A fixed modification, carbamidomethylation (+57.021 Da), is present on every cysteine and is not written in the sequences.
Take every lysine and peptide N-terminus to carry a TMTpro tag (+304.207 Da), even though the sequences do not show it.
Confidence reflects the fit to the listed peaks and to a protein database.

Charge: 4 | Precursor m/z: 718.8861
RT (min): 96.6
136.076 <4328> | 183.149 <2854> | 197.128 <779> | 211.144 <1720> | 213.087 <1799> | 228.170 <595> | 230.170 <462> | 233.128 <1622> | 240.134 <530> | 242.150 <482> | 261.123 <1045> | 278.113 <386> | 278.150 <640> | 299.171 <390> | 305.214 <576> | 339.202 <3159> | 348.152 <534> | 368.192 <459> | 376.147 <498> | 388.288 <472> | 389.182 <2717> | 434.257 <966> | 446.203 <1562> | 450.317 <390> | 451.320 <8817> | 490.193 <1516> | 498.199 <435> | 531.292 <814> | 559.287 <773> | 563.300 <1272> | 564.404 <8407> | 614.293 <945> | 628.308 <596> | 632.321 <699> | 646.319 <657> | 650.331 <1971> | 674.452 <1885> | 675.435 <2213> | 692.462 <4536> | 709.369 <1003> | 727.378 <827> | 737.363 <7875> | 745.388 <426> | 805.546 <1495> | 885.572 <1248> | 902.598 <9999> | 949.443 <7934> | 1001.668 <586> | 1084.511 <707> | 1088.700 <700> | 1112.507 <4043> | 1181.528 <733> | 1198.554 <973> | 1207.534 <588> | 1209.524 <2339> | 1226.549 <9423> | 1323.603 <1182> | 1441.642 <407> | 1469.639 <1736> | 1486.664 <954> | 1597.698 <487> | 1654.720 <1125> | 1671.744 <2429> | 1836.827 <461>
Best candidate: EESSPDYNPYQGISVPLQLK (prob. 0.99)
Theoretical neutral mass: 2871.5151 Da; Bonds covered: 17 of 19; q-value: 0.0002; Source protein: Secretogranin-2 (Scg2, P10362); Protein positions: 72-91; Organism: Rattus norvegicus
Explained peaks:
| m/z | ion |
|---|---|
| 136.08 | Y immonium |
| 183.15 | int PL-CO |
| 197.13 | int VP |
| 211.14 | int PL |
| 213.09 | int PD |
| 233.13 | int PY-CO |
| 242.15 | int LQ |
| 261.12 | int PY |
| 278.11 | int YN |
| 299.17 | int QGI |
| 305.21 | cleaved tag |
| 339.20 | int PLQ |
| 376.15 | int PDY |
| 389.18 | int PYQ |
| 434.26 | b1 |
| 446.20 | int PYQG |
| 451.32 | y1 |
| 490.19 | int PDYN |
| 559.29 | int PYQGI |
| 563.30 | b2 |
| 564.40 | y2 |
| 632.32 | b3-H2O |
| 646.32 | int PYQGIS |
| 650.33 | b3 |
| 674.45 | y3-H2O |
| 675.44 | y3-NH3 |
| 692.46 | y3 |
| 709.37 | a4 |
| 737.36 | b4 |
| 805.55 | y4 |
| 885.57 | y5-NH3 |
| 902.60 | y5 |
| 949.44 | b6 |
| 1001.67 | y6 |
| 1084.51 | a7 |
| 1088.70 | y7 |
| 1112.51 | b7 |
| 1198.55 | a8 |
| 1209.52 | b8-NH3 |
| 1226.55 | b8 |
| 1323.60 | b9 |
| 1469.64 | b10-NH3 |
| 1486.66 | b10 |
| 1597.70 | b11-NH3 |
| 1654.72 | b12-NH3 |
| 1671.74 | b12 |

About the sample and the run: The biological material was derived from Rattus norvegicus. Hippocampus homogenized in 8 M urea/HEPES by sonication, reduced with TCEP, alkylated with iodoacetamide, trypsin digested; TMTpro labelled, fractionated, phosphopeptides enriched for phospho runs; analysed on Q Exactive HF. Experimental condition: material: hippocampus; time: young adult (8 weeks old at start); tmt mix: ethanol gavage and water gavage rats; fraction: 22. Protease for the digest: trypsin. Spectra were acquired on Q Exactive HF.